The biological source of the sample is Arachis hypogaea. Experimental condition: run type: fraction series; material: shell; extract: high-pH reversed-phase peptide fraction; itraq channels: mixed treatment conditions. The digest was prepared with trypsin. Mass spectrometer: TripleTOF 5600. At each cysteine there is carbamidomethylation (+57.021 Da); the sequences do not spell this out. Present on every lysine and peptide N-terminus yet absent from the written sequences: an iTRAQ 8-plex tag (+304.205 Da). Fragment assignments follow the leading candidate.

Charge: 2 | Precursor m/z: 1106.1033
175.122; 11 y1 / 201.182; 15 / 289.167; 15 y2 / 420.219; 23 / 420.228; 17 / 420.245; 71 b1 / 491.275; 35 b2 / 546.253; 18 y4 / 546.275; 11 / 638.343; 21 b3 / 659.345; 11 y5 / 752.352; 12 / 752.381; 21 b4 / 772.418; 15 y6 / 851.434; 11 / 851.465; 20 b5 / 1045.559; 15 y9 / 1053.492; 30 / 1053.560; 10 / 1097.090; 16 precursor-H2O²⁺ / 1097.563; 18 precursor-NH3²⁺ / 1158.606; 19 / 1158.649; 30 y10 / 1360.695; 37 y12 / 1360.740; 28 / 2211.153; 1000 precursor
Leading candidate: DAFNVSDLTTALIQENR
P(correct): 0.99
Runners-up: none
Modifications: only the fixed ones | Molecular formula: C88[13C]7H155N26[15N]O33 | Calculated mass: 2210.1486 Da | Matched intensity: 88% | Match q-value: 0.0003